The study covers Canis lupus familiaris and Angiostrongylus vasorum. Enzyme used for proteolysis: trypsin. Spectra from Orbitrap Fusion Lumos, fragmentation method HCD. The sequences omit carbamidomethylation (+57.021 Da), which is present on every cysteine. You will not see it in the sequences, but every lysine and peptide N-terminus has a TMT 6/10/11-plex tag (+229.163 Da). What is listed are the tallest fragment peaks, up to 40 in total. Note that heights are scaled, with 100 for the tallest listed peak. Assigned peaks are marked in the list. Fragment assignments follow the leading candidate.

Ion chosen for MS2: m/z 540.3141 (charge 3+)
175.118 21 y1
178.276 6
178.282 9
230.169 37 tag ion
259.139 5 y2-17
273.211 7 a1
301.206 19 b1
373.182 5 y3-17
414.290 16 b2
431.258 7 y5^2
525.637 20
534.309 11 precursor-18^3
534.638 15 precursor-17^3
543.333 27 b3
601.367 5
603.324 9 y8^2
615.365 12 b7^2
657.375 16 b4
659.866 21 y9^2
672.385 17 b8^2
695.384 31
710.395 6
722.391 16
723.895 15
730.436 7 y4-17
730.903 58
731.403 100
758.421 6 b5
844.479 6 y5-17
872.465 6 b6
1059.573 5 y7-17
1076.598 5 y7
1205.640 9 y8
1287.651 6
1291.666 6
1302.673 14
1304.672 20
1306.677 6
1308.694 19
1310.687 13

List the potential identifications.
AIENTNKNTR - 99%

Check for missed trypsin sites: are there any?
The count is 1, after K7.

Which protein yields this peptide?
Carboxypeptidase B2 (CPB2, A0A8C0SRM1, Canis lupus), residues 343 to 352.